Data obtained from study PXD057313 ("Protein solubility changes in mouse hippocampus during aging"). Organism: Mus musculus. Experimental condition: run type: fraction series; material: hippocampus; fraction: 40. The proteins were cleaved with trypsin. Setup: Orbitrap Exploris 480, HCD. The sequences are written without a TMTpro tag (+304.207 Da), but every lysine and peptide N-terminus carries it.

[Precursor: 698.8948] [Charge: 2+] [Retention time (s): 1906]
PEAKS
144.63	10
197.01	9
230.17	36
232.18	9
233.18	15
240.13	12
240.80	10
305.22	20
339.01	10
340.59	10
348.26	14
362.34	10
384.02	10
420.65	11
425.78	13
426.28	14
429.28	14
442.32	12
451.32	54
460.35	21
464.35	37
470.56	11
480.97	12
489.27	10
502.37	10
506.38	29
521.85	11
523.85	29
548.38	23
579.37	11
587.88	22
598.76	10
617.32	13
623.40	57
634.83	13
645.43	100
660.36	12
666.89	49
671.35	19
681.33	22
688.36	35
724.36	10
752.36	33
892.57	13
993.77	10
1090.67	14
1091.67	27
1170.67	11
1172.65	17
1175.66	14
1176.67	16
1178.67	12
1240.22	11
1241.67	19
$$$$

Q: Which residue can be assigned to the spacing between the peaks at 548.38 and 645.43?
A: The separation is 97.05, consistent with proline (P) at residue mass 97.05.

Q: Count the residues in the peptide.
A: It has 7 residues.

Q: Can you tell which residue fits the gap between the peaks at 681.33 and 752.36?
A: The interval measures 71.03 and matches alanine (A), residue mass 71.04.

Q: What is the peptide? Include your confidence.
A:
1) DNM(ox)APPK [very likely, 95%]

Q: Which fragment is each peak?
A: 645.43 y3, 451.32 y1, 666.89 p-64(2+), 688.36 b4-64, 752.36 b4, 548.38 y2, 681.33 b3, 305.22 tag ion, 617.32 b3-64, 724.36 a4

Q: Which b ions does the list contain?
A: b3 and b4.

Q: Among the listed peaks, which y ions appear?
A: y1, y2 and y3.